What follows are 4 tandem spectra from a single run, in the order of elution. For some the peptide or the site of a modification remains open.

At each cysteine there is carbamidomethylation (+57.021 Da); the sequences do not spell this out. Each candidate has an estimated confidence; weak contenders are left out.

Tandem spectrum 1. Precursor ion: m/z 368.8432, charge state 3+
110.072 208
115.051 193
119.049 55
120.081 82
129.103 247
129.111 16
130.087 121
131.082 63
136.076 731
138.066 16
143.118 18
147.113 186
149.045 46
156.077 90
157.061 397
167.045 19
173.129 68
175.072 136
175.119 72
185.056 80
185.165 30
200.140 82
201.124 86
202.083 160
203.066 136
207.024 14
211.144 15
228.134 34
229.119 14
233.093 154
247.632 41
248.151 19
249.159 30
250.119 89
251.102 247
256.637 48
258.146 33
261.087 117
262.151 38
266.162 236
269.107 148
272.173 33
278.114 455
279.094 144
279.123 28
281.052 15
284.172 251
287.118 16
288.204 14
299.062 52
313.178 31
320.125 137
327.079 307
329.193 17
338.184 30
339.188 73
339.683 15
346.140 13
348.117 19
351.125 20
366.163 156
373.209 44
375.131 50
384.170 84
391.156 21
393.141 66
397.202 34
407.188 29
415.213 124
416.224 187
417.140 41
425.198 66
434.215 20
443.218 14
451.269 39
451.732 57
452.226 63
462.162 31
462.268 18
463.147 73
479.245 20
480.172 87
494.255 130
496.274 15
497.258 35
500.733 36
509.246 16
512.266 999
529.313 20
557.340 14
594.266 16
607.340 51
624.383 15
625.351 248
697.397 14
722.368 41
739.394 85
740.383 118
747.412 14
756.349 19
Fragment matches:
* 147.113 = y1 +K
* 284.172 = y2 +H
* 415.213 = y3 +M
* 512.266 = y4 +P
* 256.637 = y4++
* 625.351 = y5 +L
* 313.178 = y5++
* 739.394 = y6 +N
* 451.732 = y7++ +Y
* 509.246 = y8++ +N[+0.9840]
* 203.066 = b2 +SN[+0.9840]
* 480.172 = b4 +YN
* 129.103 = y1-H2O
* 130.087 = y1-NH3
* 266.162 = y2-H2O
* 397.202 = y3-H2O
* 494.255 = y4-H2O
* 722.368 = y6-NH3
* 443.218 = y7-NH3++
* 500.733 = y8-NH3++
* 185.056 = b2-H2O
* 348.117 = b3-H2O
* 462.162 = b4-H2O
* 463.147 = b4-NH3
* 175.072 = a2
* 393.141 = internal N[+0.9840]YN
* 479.245 = internal LPMH
* 110.072 = immonium H
* 136.076 = immonium Y
Peptide call: SN[+0.9840]YNLPMHK
Confidence: 90%
Alternative assignments: SNYN[+0.9840]LPMHK - 10%
The doubt is over which residue is modified.
Modifications: deamidation on N2
Theoretical neutral mass: 1103.5070 Da
Error: +0.7 ppm
Source protein: Large ribosomal subunit protein uL4 (RPL4, P36578)

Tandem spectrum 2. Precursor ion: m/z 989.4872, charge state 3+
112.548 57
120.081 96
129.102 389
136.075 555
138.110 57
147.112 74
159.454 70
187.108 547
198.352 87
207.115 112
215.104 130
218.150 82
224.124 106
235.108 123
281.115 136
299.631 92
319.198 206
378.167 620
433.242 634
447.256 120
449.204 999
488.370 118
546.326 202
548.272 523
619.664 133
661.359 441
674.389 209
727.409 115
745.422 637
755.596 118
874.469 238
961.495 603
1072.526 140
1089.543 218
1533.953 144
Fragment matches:
* 147.112 = y1 +K
* 218.150 = y2 +A
* 319.198 = y3 +T
* 433.242 = y4 +N
* 546.326 = y5 +I
* 674.389 = y6 +Q
* 745.422 = y7 +A
* 874.469 = y8 +E
* 961.495 = y9 +S
* 1089.543 = y10 +Q
* 215.104 = b2 +DV
* 378.167 = b3 +Y
* 449.204 = b4 +A
* 548.272 = b5 +V
* 661.359 = b6 +L
* 129.102 = y1-H2O
* 727.409 = y7-H2O
* 1072.526 = y10-NH3
* 187.108 = a2
* 207.115 = internal YA-CO
* 235.108 = internal YA
* 136.075 = immonium Y
Peptide call: DVYAVLQLEAEEKEMQQSEAQINTAK as its M+1 isotope
Confidence: 90%
Modifications: none
Theoretical neutral mass: 2964.4386 Da
Source protein: Probable ATP-dependent RNA helicase DDX27 (DDX27, Q96GQ7)

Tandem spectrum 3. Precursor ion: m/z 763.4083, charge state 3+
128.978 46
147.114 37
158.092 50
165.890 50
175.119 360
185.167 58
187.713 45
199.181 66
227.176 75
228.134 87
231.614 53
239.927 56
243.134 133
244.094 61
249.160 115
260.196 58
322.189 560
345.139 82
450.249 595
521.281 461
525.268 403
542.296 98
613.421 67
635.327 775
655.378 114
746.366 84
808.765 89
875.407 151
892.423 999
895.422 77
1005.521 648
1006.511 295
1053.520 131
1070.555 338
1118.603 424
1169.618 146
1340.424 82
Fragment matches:
* 175.119 = y1 +R
* 322.189 = y2 +F
* 450.249 = y3 +Q
* 521.281 = y4 +A
* 635.327 = y5 +N
* 892.423 = y7 +EQ
* 1005.521 = y8 +L
* 1118.603 = y9 +L
* 228.134 = b2 +QV
* 542.296 = b5 +SNL
* 655.378 = b6 +L
* 1070.555 = b10
* 1169.618 = b11 +V
* 158.092 = y1-NH3
* 746.366 = y6-NH3
* 875.407 = y7-NH3
* 525.268 = b5-NH3
* 1053.520 = b10-NH3
* 199.181 = internal LL-CO
* 227.176 = internal LL
* 243.134 = internal LE
* 244.094 = internal NE
* 345.139 = internal TNE
Peptide call: QVSNLLATNEVLLEQNAQFR as its M+1 isotope
Confidence: 90%
Modifications: none
Theoretical neutral mass: 2286.1968 Da
Source protein: Zinc finger CCCH domain-containing protein 10 (ZC3H10, Q96K80)

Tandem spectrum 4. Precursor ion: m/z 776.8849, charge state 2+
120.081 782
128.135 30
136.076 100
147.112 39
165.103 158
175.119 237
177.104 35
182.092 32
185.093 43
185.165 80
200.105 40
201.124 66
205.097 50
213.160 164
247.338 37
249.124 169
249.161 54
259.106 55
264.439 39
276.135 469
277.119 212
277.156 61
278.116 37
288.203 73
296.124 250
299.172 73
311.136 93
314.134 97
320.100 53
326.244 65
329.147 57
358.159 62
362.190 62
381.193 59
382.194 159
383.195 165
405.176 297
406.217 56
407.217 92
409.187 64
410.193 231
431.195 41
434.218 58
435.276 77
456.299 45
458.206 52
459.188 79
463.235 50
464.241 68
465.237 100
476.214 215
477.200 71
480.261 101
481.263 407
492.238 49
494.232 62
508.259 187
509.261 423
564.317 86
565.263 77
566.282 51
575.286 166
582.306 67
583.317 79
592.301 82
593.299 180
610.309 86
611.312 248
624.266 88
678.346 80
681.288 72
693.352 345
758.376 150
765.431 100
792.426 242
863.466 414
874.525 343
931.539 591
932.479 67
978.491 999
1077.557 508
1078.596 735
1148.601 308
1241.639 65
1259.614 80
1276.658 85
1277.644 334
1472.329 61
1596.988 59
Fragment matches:
* 175.119 = y1 +R
* 288.203 = y2 +L
* 435.276 = y3 +F
* 564.317 = y4 +E
* 693.352 = y5 +E
* 792.426 = y6 +V
* 863.466 = y7 +A
* 978.491 = y8 +D
* 1077.557 = y9 +V
* 1148.601 = y10 +A
* 1277.644 = y11 +Q[+0.9840]
* 276.135 = b2 +FQ
* 405.176 = b3 +Q[+0.9840]
* 476.214 = b4 +A
* 575.286 = b5 +V
* 566.282 = y10-NH3++
* 1259.614 = y11-H2O
* 259.106 = b2-NH3
* 458.206 = b4-H2O
* 459.188 = b4-NH3
* 249.124 = internal EF-CO
* 277.119 = internal EF
* 329.147 = internal QQ[+0.9840]A
* 358.159 = internal VEE
* 120.081 = immonium F
Peptide call: FQQ[+0.9840]AVDAVEEFLR
Confidence: 75%
Alternative assignments: FQ[+0.9840]QAVDAVEEFLR - 25%
The doubt is over which residue is modified.
Source protein: Cytokine-like nuclear factor N-PAC (GLYR1, Q49A26)

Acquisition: The sample derives from Homo sapiens. The enzyme used for digestion was trypsin. Fragmentation was carried out by HCD.